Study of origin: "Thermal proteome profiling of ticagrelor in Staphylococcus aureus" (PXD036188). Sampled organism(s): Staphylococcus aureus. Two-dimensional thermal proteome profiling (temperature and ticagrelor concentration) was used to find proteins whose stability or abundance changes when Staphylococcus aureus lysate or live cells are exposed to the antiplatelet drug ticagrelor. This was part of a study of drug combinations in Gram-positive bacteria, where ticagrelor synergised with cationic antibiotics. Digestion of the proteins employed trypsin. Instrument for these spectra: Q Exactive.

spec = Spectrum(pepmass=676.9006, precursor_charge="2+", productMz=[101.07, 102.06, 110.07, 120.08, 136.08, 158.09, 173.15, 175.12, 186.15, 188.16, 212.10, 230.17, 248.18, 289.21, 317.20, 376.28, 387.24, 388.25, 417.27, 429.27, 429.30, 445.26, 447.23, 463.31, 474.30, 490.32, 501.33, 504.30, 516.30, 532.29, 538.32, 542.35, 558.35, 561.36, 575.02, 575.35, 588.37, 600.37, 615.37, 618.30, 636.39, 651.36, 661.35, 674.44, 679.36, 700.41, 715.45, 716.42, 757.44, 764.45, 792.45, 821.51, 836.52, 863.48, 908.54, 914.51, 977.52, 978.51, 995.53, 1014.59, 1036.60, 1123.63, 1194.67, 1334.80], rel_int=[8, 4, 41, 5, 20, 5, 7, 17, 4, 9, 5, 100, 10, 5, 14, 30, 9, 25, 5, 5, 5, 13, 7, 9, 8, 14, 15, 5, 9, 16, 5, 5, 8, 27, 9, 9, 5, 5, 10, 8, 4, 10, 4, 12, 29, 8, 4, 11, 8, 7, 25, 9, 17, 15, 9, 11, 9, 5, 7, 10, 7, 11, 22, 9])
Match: [TMT6plex]-SQSFIANK[TMT6plex]
Reliability: 99%
Calculated monoisotopic mass: 1351.7865 Da | Share of listed intensity explained: 49% | Cleavages seen: 7 of 7 | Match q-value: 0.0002 | Measured neutral mass: 1351.787 Da | Stretches of unproven order: none
Fragment matches: 101.07 immonium Q | 120.08 immonium F | 230.17 tag ion | 289.21 a1 | 317.20 b1 | 376.28 y1 | 417.27 a2 | 445.26 b2 | 490.32 y2 | 504.30 a3 | 532.29 b3 | 561.36 y3 | 651.36 a4 | 661.35 b4-H2O | 674.44 y4 | 679.36 b4 | 764.45 a5 | 792.45 b5 | 821.51 y5 | 863.48 b6 | 908.54 y6 | 977.52 b7 | 1036.60 y7